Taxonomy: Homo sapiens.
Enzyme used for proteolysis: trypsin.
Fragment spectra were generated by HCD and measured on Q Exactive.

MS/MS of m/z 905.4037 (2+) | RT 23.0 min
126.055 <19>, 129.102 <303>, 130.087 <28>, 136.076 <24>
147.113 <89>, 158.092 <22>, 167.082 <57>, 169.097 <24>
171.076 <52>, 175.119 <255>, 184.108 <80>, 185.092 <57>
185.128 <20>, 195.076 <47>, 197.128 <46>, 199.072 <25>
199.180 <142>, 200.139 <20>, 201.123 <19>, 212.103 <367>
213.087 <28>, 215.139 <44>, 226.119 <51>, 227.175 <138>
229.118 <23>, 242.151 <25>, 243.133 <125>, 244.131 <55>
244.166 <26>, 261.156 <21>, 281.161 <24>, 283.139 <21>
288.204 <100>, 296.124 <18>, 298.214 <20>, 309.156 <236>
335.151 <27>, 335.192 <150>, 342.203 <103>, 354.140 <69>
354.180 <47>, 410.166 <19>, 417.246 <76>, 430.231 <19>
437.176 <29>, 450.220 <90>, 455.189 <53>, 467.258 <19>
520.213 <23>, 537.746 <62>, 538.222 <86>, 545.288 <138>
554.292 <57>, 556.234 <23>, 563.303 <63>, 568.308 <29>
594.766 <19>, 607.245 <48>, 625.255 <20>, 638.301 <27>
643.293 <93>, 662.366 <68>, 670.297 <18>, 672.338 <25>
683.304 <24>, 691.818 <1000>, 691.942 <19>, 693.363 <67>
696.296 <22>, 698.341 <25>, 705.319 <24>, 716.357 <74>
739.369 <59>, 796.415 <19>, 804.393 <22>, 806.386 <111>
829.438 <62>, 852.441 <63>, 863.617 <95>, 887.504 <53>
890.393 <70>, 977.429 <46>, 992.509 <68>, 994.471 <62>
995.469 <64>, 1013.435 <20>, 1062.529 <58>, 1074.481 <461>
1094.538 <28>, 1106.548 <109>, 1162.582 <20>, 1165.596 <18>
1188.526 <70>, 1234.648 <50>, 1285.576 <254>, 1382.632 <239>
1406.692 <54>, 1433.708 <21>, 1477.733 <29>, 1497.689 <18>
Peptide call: ESPNPPNPSGQC[Carbamidomethyl]PIC[Carbamidomethyl]R
Conf.: 0.99
Modifications: carbamidomethylation on C12 and carbamidomethylation on C15 | Elemental formula: C73H116N24O26S2 | Precursor error: -0.3 ppm | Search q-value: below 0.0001 | Taxon: Homo sapiens | Order taken from the database: E1-N4, P8-S9, P13-I14
Explained peaks:
y12^2: 691.818
y9: 1074.481
y1: 175.119
y11: 1285.576
y12: 1382.632
internal PNP: 309.156
y4: 545.288
y11^2: 643.293
y10: 1188.526
y7: 890.393
y9^2: 537.746
b10: 977.429
y2: 335.151
b2-H2O: 199.072
y5: 705.319
y12-NH3^2: 683.304
y1-NH3: 158.092
b4-H2O: 410.166
y10^2: 594.766
b3-H2O: 296.124